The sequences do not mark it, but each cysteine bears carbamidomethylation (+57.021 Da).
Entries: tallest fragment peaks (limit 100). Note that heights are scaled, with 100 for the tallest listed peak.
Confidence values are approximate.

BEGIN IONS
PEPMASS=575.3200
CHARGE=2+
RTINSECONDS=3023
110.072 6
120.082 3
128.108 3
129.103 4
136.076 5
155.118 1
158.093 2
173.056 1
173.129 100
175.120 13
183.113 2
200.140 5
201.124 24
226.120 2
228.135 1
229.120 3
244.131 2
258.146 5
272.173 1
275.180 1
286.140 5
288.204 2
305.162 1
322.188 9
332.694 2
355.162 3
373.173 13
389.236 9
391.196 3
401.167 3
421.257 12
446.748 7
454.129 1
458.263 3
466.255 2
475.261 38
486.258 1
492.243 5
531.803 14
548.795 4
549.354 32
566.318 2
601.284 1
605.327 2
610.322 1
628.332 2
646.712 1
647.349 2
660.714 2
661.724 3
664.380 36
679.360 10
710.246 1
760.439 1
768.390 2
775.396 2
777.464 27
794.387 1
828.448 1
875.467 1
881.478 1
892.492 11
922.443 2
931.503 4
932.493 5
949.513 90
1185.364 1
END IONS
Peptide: SLGDIDKVFR (near certain, 99%)
Mods: none; Molecular formula: C51H84N14O16; Cleavages seen: 9 of 9; Source protein: Semaphorin-7A (SEMA7A, O75326); Location: 338-347; Taxon: Homo sapiens; Residues the ladder does not order: none
Labelled peaks: 175.120 y1, 322.188 y2, 421.257 y3, 549.354 y4, 664.380 y5, 332.694 y5 2+, 777.464 y6, 389.236 y6 2+, 892.492 y7, 446.748 y7 2+, 949.513 y8, 475.261 y8 2+, 531.803 y9 2+, 201.124 b2, 258.146 b3, 373.173 b4, 486.258 b5, 601.284 b6, 828.448 b8, 158.093 y1-NH3, 305.162 y2-NH3, 647.349 y5-NH3, 760.439 y6-NH3, 875.467 y7-NH3, 931.503 y8-H2O, 932.493 y8-NH3, 466.255 y8-H2O 2+, 183.113 b2-H2O, 355.162 b4-H2O, 173.129 a2, 458.263 a5, 566.318 precursor-H2O 2+, 173.056 int(GD), 229.120 int(DI), 244.131 int(DK), 286.140 int(LGD), 401.167 int(GDID), 120.082 imm F

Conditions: Organism of origin: Homo sapiens. The spectra were recorded with HCD fragmentation.